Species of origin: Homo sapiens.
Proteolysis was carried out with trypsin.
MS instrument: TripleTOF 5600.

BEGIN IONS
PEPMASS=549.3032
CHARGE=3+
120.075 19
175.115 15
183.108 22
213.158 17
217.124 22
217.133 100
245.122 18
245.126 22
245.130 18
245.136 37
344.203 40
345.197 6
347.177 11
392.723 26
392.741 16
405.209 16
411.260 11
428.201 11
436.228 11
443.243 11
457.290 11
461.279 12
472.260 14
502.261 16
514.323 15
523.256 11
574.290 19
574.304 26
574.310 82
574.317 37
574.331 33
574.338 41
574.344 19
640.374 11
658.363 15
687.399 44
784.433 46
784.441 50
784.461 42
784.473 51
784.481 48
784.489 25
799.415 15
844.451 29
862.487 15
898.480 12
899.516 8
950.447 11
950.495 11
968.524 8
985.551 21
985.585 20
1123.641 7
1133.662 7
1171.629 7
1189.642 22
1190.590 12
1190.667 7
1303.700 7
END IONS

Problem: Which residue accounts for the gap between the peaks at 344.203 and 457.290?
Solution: It works out to 113.087, which fits leucine or isoleucine (L/I) (residue mass 113.084).

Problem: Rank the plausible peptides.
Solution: MIVLGFSNPINWVR
Match confidence: 0.99

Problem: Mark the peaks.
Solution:
* 574.31 = y_4+
* 687.40 = y_5+
* 784.44 = y_6+
* 392.72 = y_6++
* 898.48 = y_7+
* 245.13 = b_2+
* 344.20 = b_3+
* 457.29 = b_4+
* 443.24 = y_3-NH3+
* 844.45 = b_8-H2O+
* 217.13 = a_2+
* 405.21 = internal LGFS

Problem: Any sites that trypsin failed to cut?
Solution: It has none.